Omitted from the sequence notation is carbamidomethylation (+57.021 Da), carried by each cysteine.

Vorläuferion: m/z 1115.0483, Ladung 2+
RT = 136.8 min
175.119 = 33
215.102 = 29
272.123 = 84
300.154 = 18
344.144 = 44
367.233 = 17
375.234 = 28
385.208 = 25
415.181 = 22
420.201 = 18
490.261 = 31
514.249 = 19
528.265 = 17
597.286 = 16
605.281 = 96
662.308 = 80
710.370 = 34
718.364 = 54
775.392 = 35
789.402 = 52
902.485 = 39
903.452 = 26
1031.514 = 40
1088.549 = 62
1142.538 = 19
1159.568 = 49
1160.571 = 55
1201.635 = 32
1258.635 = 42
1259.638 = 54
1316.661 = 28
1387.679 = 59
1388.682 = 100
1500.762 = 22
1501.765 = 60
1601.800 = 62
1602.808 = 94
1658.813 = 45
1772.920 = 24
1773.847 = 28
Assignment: GDVLADGPSTDLGELAIGQNMR - 0.55; GDVLADGPSTDLGELALGQNMR - 0.40
I/L variants: identical fragment masses.
Precursor neutral mass: 2228.082 Da
Peak identities (top candidate): 175.119 y1, 215.102 int. DV, 272.123 b3, 300.154 int. LAD, 385.208 b4, 415.181 int. DLGE, 420.201 y3, 514.249 int. PSTDL, 605.281 y5, 718.364 y6, 789.402 y7, 902.485 y8, 1088.549 y10, 1201.635 y11, 1316.661 y12, 1601.800 y15, 1602.808 y15 isotope, 1658.813 y16, 1773.847 y17

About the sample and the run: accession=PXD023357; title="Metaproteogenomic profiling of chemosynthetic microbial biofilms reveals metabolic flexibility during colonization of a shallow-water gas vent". The sample: organism: microbial mat metagenome (Epsilon- and Gammaproteobacteria); material: filamentous microbial biofilm; setting: shallow-water marine gas vent, about 3 m depth; extract: total protein, Laemmli buffer and urea, in-gel trypsin digest; method: label-free nanoLC-MS/MS, C18, Q Exactive HF, data-dependent acquisition. Protein cleavage by trypsin.